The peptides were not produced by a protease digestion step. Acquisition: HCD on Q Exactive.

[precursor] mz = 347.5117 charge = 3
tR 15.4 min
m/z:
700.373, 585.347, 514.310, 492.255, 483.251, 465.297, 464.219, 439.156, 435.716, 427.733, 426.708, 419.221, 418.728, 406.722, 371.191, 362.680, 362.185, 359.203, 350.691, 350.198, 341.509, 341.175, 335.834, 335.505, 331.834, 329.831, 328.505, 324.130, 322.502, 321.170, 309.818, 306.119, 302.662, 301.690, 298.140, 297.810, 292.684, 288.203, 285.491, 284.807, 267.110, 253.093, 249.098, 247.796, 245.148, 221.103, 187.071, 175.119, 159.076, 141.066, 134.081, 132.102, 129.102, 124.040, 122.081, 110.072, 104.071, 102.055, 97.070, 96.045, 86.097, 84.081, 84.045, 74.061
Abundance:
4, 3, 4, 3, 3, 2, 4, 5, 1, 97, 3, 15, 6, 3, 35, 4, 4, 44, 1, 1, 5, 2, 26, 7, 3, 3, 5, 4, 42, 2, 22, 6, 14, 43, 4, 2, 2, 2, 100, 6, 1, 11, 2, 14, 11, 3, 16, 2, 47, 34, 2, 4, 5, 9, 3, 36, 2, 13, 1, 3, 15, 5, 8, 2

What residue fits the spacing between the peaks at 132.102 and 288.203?
Peak-to-peak difference 156.101; matches arginine (R), residue mass 156.101.

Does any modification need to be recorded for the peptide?
None to report.

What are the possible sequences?
1. GEHDASRRL: 99%

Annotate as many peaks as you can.
y1 at 132.102, y2 at 288.203, y5++ at 301.690, y6++ at 359.203, y7++ at 427.733, y7+++ at 285.491, y8++ at 492.255, y8+++ at 328.505, b2 at 187.071, b3 at 324.130, b4 at 439.156, y4-NH3 at 514.310, y5-NH3 at 585.347, y5-H2O++ at 292.684, y6-NH3 at 700.373, y6-H2O++ at 350.198, y6-NH3++ at 350.691, y7-H2O++ at 418.728, y7-NH3++ at 419.221, y8-H2O++ at 483.251, b3-H2O at 306.119, a2 at 159.076, parent-H2O+++ at 341.509, int(EH-H2O) at 249.098, int(HD) at 253.093, int(EH) at 267.110, imm. E-H2O at 84.045, imm. L/I at 86.097, imm. E at 102.055, imm. H at 110.072